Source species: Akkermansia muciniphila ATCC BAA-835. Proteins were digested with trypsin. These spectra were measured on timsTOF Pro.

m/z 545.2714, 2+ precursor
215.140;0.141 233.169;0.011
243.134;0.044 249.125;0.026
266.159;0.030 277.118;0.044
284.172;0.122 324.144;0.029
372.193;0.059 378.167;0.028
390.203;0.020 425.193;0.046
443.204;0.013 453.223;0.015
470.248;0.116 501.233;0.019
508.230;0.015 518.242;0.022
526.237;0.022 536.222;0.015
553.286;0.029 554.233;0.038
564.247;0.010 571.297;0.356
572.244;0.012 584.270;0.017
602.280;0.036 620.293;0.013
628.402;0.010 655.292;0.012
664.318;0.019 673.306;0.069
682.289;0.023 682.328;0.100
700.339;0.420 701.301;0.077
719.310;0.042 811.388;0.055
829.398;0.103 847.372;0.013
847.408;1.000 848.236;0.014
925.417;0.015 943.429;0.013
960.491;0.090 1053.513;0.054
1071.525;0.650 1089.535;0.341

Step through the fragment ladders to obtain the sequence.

The precursor, m/z 545.2714 with charge state 2+, has neutral mass 1088.528 Da.

The y series is read from the C-terminus and starts from water plus a proton (19.018):
y2 284.172: +265.154 = a gap that could be H + K
y3 470.248: +186.076 = W
y4 571.297: +101.049 = T
y5 700.339: +129.042 = E
y6 847.408: +147.069 = F
y7 960.491: +113.083 = L/I
Spacing between the final y ion and MH+: 129.04 = E

b ions: N-terminus first, starting mass one proton (1.007):
b2 243.134: +242.127 = a gap that could be E + L/I, or K + N
b3 390.203: +147.069 = F
b5 620.293: +230.090 = a gap that could be E + T, or M + V
b7 943.429: +323.136 = a gap that could be H + W
Step from the last b ion to MH+ less water: 128.10 = K

Joining the ladders at b 943.429 and y 284.172: 137.06 = H

EIFETWHK matches; calculated mass 1088.529 Da. Note that the steps do not separate L from I.

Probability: 0.99
Matched peaks: y(6) 847.408; y(5) 700.339; y(4) 571.297; p 1089.535; a(2) 215.140; y(2) 284.172; y(3) 470.248; y(6)-H2O 829.398; y(5)-H2O 682.328; y(7) 960.491; b(3)-H2O 372.193; int TWH 425.193; int FE 277.118; b(2) 243.134; int ETWH 554.233; b(5)-H2O 602.280; y(2)-H2O 266.159; y(4)-H2O 553.286; int WH 324.144; int FET 378.167; int FE-CO 249.125; b(3) 390.203; b(4)-H2O 501.233; y(3)-NH3 453.223; b(7)-H2O 925.417; b(7) 943.429; b(5) 620.293; int FETW 564.247